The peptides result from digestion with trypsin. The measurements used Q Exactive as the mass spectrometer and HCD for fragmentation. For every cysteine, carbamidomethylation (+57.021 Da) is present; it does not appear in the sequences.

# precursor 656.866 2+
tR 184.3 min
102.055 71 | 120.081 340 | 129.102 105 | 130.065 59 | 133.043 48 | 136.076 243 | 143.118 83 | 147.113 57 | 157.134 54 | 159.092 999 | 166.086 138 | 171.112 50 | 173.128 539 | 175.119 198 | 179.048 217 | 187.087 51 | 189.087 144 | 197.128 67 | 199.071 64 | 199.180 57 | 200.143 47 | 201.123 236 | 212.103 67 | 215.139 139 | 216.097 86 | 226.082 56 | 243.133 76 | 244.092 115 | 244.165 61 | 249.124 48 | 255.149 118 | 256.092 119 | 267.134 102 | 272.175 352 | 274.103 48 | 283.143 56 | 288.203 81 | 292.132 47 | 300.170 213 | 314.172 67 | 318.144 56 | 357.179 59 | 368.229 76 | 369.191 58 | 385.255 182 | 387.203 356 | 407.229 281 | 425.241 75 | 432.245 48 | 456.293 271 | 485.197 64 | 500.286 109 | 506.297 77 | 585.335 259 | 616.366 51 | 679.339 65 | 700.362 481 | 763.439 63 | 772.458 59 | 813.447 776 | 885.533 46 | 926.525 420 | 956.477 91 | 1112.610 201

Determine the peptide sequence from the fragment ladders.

Precursor record: m/z 656.866 | charge 2+ | neutral mass 1311.717 Da.

y series, reading in from the C-terminus, initial value water plus a proton (19.018):
y1 175.119: +156.101 = R
y2 288.203: +113.084 = L/I
y3 385.255: +97.052 = P
y4 456.293: +71.038 = A
y5 585.335: +129.042 = E
y6 700.362: +115.027 = D
y7 813.447: +113.085 = L/I
y8 926.525: +113.078 = L/I
y9 1112.610: +186.085 = W
Beyond the last y ion, up to the whole peptide (MH+): 200.11 = a gap that may be L/I + S, or T + V (this step gives no order)

We read the b series from the N-terminus, starting from a proton (1.007):
b2 201.123: +200.116 = a gap that may be L/I + S, or T + V (this step gives no order)
b3 387.203: +186.080 = W
b4 500.286: +113.083 = L/I

Sequence with mass gaps: {200.116}WLLDEAPLR. Mass does not tell L from I, so L stands for either.

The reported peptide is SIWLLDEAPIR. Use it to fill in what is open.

The gap of 200.116 is SI, calculated 200.116.
Total: 1311.719 Da calculated, 1311.717 Da from the precursor.

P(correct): 99%
Assigned peaks: 102.06 Imm-E; 159.09 Imm-W; 173.13 a2+; 175.12 y1+; 201.12 b2+; 272.18 int. IW-CO; 288.20 y2+; 300.17 int. IW; 368.23 y3-NH3+; 369.19 b3-H2O+; 385.26 y3+; 387.20 b3+; 407.23 y7++; 456.29 y4+; 500.29 b4+; 585.34 y5+; 700.36 y6+; 813.45 y7+; 926.53 y8+; 1112.61 y9+